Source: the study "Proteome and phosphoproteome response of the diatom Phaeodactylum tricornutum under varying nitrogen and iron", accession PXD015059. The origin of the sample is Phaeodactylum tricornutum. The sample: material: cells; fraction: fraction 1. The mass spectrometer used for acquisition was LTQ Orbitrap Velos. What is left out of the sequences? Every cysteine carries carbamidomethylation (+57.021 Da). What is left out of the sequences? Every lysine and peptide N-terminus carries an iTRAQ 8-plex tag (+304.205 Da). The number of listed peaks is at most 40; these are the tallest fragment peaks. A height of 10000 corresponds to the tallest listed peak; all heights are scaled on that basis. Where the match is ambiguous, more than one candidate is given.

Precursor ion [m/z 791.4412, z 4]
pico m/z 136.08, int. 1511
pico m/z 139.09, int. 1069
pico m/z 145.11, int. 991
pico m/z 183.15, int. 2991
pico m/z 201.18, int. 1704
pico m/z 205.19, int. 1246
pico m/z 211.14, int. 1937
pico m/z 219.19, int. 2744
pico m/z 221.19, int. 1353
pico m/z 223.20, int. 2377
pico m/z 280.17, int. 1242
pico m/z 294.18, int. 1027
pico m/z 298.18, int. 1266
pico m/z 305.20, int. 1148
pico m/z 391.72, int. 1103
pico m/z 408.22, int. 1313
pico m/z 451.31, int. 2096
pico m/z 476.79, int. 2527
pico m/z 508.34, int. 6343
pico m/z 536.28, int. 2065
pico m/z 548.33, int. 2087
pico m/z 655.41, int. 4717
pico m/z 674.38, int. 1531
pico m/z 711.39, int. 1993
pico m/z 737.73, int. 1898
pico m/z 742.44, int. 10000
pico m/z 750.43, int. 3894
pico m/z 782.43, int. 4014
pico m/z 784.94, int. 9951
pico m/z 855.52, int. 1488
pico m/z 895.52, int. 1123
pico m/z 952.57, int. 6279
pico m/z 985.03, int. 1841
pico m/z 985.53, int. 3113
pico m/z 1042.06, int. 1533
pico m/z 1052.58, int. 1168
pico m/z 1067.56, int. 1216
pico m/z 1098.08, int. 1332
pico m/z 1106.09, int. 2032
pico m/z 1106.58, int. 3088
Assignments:
| m/z | ion |
|---|---|
| 451.31 | y1 +K |
| 508.34 | y2 +G |
| 655.41 | y3 +F |
| 742.44 | y4 +S |
| 855.52 | y5 +L |
| 476.79 | y6++ +P |
| 548.33 | b3 +GSV |
| 711.39 | b4 +Y |
| 782.43 | b5 +A |
| 895.52 | b6 +L |
| 1067.56 | b8 +GD |
| 750.43 | b9++ +K |
| 985.03 | b13++ |
| 1042.06 | b14++ +N |
| 1106.09 | b15++ +Q |
| 183.15 | int. PL-CO |
| 211.14 | int. PL |
| 280.17 | int. PLS-H2O |
| 298.18 | int. PLS |
| 536.28 | int. PVNQP |
| 136.08 | immonium Y |
| 985.53 | b13++ iso1 |
| 1106.58 | b15++ iso1 |
What it could be:
- GSVYALGDKCP[Oxidation]PVNQPLSFGK - 50%
- GSVYALGDKCPP[Oxidation]VNQPLSFGK - 50%